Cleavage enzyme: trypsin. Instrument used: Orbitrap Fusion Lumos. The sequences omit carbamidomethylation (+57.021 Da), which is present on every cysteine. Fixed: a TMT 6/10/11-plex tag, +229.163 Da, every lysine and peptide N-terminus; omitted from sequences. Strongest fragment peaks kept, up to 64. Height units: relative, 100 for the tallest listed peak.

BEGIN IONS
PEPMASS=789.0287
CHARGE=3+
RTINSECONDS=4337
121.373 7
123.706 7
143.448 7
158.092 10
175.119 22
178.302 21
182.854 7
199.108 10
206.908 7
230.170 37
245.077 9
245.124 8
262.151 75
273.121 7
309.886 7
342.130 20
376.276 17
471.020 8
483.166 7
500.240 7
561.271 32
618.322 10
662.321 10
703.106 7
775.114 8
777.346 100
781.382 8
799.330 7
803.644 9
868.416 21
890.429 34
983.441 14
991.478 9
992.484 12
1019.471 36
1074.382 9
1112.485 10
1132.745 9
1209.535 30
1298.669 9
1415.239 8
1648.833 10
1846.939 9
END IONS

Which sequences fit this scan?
{"SEDTDLEHPEDSYLQDSR": 0.99}

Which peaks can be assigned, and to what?
y1+ +R 175.119, y2+ +S 262.151, y5+ +LQD 618.322, y6+ +Y 781.382, y7+ +S 868.416, y8+ +D 983.441, y9+ +E 1112.485, y10+ +P 1209.535, b3+ +SED 561.271, b4+ +T 662.321, b5+ +D 777.346, b6+ +L 890.429, b7+ +E 1019.471, y1-NH3+ 158.092, y2-NH3+ 245.124, a7+ 991.478, internal ED 245.077, internal PED 342.130, whole tag 230.170

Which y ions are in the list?
y1, y2, y5, y6, y7, y8, y9 and y10.